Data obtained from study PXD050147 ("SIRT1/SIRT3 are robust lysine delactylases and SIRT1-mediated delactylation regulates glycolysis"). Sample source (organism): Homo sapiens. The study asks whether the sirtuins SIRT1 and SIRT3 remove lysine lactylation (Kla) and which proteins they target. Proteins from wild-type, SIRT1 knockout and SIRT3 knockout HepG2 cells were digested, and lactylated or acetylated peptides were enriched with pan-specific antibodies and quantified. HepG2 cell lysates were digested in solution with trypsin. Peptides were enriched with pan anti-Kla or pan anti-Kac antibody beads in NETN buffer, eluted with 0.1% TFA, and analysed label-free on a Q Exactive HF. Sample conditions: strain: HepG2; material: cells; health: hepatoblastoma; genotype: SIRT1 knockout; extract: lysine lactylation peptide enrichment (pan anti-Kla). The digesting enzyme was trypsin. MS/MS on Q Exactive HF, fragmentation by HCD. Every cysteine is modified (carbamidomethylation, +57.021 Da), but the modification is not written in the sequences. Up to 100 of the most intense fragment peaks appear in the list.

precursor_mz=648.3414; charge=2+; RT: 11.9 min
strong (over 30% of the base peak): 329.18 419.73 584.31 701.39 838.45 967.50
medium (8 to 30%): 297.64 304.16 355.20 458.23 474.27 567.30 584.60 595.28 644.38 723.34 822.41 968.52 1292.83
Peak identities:
701.39: y7
838.45: y8
329.18: b3
419.73: y8++
967.50: y9
584.31: y10++
474.27: y4
644.38: y6
595.28: b5
822.41: b8
458.23: b4
723.34: b7
304.16: y2
First choice: GAK(+72.02)EHGAVAVER [75%]
Observed mass: 1294.668 Da